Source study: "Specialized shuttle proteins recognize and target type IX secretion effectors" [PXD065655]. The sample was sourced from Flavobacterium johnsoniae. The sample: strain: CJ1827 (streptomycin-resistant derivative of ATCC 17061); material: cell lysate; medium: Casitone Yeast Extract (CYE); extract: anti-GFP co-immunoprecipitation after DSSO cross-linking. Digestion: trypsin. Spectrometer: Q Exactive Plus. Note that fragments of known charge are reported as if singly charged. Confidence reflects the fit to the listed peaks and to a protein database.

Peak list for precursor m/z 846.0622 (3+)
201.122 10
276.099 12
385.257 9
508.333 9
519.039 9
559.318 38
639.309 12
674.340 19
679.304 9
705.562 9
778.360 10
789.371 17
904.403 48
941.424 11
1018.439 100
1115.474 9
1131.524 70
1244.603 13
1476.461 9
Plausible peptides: {"IGDEYTVYYTSILNDDDSSPLR": "confident"}
Modifications: none
Molecular formula: C111H166N26O42
Theoretical neutral mass: 2535.1653 Da
Error: -0.2 ppm
Explained intensity: 84%
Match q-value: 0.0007
Residues the ladder does not order: I1-T6, Y9-S11, P20-R22
Interpreted peaks:
internal TV	201.122
y3	385.257
y5	559.318
y6	674.340
b6	679.304
b7	778.360
y7	789.371
y8	904.403
b8	941.424
y9	1018.439
y10	1131.524
y11	1244.603